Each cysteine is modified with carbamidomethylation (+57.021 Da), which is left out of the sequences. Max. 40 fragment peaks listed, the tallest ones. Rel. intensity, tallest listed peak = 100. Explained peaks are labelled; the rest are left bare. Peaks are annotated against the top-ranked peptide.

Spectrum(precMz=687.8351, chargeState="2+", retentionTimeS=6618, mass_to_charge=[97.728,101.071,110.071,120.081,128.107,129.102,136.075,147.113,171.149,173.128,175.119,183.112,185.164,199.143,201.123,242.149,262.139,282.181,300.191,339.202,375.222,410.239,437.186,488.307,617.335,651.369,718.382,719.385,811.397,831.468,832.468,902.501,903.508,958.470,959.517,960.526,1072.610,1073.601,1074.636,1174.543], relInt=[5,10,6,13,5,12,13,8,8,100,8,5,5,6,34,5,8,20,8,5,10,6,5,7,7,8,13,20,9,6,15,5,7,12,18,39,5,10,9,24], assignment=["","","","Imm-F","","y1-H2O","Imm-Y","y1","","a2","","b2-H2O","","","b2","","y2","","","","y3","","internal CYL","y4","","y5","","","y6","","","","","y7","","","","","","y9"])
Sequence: TVTDFCYLLDK, 99%
Elemental formula: C62H95N13O20S; Mass error: +1.4 ppm; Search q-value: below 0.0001
Probably mixed in: LSVLGAITSVQQR (2+, m/z 686.40): y1 175.12, b3 300.19, y5 617.34, y6 718.38, y7 831.47, y8 902.50, y10 1072.61

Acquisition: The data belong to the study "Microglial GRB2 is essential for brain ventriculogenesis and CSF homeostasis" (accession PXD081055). Sampled organism(s): Mus musculus. Sample details: material: whole brain; genotype: microglia-specific Grb2 knockout (Cx3cr1-Cre Grb2 fl/fl); health: hydrocephalus. The protease here was trypsin. Mass spectrometer: Q Exactive Plus. Fragmentation method: HCD.